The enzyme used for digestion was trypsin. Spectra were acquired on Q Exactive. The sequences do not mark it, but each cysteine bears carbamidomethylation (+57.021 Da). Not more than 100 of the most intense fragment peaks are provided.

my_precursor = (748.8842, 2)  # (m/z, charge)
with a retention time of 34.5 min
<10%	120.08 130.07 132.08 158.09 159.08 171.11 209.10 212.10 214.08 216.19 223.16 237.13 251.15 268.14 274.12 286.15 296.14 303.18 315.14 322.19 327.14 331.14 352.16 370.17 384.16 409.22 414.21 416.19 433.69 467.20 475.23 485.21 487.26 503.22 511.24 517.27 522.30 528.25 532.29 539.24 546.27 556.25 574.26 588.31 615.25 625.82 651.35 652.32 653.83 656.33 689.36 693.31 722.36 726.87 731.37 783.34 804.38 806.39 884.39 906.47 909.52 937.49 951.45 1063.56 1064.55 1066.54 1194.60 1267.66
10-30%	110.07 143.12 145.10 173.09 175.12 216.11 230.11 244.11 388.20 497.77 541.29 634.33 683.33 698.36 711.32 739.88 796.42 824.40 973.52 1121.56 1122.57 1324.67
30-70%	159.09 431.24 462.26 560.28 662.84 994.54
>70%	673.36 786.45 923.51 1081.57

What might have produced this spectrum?
TAGWSAHILEQQR
Reliability: 99%

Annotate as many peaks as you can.
y5 673.36, y7 923.51, y9 1081.57, y6 786.45, imm W 159.09, y8 994.54, y11 2+ 662.84, y4 560.28, y3 431.24, y7 2+ 462.26, b7 711.32, a4 388.20, y1 175.12, a2 145.10, b2 173.09, b3 230.11, y9 2+ 541.29, int(GW-CO) 216.11, a7 683.33, y10 2+ 634.33, b8 824.40, y12 2+ 698.36, y11 1324.67, imm H 110.07, int(GW) 244.11, p-H2O 2+ 739.88, y8 2+ 497.77, b9 937.49, y2 303.18, int(SAH) 296.14, b7-H2O 693.31, b6-H2O 556.25, b4 416.19, y12-H2O 2+ 689.36, b3-H2O 212.10, b10 1066.54, int(HI) 251.15, int(SAHI) 409.22, y10 1267.66, b5 503.22, int(HI-CO) 223.16, y7-NH3 906.47, b5-H2O 485.21, y9-NH3 1064.55, y10-NH3 2+ 625.82, y2-NH3 286.15, y11-H2O 2+ 653.83, b6 574.26, int(GWS) 331.14, y3-NH3 414.21, y9-H2O 1063.56, int(AHI) 322.19, a6 546.27, int(SA) 159.08, y5-NH3 656.33, int(AGW) 315.14, b11 1194.60, a5 475.23, b8-H2O 806.39, int(WS) 274.12, y1-NH3 158.09, y9-H2O 2+ 532.29
Likely also present: AHGAYDPATM[Oxidation]GSVPNVGLM[Oxidation]AQK/3 at m/z 749.69, with b2 209.10, b6 615.25, b8 783.34, b9 884.39, y9 973.52